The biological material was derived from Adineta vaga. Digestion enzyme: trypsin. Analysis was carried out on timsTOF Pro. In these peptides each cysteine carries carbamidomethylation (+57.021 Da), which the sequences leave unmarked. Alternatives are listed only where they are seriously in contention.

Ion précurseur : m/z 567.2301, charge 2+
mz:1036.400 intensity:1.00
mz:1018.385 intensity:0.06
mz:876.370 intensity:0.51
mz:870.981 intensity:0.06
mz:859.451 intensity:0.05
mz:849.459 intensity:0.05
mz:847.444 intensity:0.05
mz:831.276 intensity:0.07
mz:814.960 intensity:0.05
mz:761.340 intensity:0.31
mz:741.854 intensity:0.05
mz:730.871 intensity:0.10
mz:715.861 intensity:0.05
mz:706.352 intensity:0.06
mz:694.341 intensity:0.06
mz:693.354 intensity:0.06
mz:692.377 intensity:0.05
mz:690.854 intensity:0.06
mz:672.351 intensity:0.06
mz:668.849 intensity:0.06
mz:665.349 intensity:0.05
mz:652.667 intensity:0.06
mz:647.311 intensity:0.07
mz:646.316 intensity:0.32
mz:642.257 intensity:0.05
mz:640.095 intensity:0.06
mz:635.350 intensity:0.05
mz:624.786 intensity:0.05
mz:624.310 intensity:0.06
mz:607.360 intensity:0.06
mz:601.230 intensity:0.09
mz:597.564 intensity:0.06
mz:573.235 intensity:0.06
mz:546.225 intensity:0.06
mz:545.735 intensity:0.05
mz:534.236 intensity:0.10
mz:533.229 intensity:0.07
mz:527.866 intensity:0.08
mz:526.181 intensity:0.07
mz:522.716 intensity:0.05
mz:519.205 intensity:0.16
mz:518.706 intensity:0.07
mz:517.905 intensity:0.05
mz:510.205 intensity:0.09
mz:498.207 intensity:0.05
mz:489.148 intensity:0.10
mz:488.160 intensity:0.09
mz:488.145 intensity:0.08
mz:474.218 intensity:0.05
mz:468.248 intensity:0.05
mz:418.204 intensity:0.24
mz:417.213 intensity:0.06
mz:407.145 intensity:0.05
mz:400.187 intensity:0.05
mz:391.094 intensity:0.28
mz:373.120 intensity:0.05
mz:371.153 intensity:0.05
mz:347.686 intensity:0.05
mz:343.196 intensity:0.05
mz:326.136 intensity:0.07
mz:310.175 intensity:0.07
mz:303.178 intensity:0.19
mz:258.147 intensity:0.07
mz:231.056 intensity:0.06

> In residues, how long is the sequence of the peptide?
Residue count: 10.

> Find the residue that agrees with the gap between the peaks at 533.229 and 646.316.
Gap 113.087: leucine or isoleucine (L/I), residue mass 113.084.

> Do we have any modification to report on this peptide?
Negative.

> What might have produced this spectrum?
PCDDLDDGAR, probability 0.99

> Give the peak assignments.
y3 = 303.178; y4 = 418.204; y5 = 533.229; y6 = 646.316; y7 = 761.340; y8 = 876.370; y9 = 1036.400; y9 2+ = 518.706; b3 = 373.120; b4 = 488.145; b5 = 601.230; b7 = 831.276; y9-H2O = 1018.385; a5 = 573.235; int CDD = 391.094

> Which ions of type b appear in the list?
b3, b4, b5 and b7.

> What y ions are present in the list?
y3, y4, y5, y6, y7, y8 and y9.

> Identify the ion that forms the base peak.
That peak, m/z 1036.400, is y9: the last 9 residues (CDDLDDGAR), charge 1+.

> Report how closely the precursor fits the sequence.
From the calculated m/z, 567.2300, an error of +0.1 ppm follows.